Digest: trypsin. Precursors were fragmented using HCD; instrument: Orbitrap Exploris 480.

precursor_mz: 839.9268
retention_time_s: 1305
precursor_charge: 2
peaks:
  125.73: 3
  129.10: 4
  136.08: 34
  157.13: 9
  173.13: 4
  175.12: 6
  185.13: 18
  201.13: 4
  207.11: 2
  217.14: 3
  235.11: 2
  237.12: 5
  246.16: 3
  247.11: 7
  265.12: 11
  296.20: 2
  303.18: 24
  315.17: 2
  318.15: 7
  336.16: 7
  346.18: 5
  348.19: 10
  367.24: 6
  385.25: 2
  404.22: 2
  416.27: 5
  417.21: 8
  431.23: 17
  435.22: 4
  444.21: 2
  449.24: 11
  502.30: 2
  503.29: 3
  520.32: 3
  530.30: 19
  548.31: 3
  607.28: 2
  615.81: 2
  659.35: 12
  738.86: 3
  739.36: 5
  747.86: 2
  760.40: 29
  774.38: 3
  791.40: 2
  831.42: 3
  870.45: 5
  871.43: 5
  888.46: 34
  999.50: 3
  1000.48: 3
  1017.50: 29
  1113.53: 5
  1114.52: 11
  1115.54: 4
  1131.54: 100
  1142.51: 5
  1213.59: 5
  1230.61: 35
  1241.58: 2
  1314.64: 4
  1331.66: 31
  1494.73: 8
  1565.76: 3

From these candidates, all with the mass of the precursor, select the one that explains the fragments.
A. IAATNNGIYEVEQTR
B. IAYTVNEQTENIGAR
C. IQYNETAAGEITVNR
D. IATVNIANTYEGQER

Option: B; peptide: IAYTVNEQTENIGAR.

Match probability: 99%
Annotation:
m/z 1131.54: y10
m/z 1230.61: y11
m/z 136.08: Imm-Y
m/z 888.46: y8
m/z 1331.66: y12
m/z 1017.50: y9
m/z 760.40: y7
m/z 303.18: y3
m/z 530.30: y5
m/z 185.13: b2
m/z 431.23: b4-H2O
m/z 659.35: y6
m/z 1114.52: y10-NH3
m/z 449.24: b4
m/z 265.12: YT internal
m/z 348.19: b3
m/z 157.13: a2
m/z 1494.73: y13
m/z 318.15: AYT-H2O internal
m/z 247.11: YT-H2O internal
m/z 336.16: AYT internal
m/z 175.12: y1
m/z 1113.53: y10-H2O
m/z 237.12: YT-CO internal
m/z 871.43: y8-NH3
m/z 1213.59: y11-NH3
m/z 739.36: y13-NH3(2+)
m/z 416.27: y4
m/z 870.45: y8-H2O
m/z 1314.64: y12-NH3
m/z 435.22: AYTV internal
m/z 201.13: TV internal
m/z 173.13: TV-CO internal
m/z 1000.48: y9-NH3
m/z 520.32: a5
m/z 774.38: b7-NH3
m/z 246.16: y2
m/z 831.42: prec-NH3(2+)
m/z 548.31: b5
m/z 738.86: y13-H2O(2+)
m/z 1565.76: y14
m/z 235.11: AY internal
m/z 791.40: b7
m/z 315.17: TVN internal
m/z 615.81: y11(2+)
m/z 444.21: TVNE internal
m/z 207.11: AY-CO internal
m/z 747.86: y13(2+)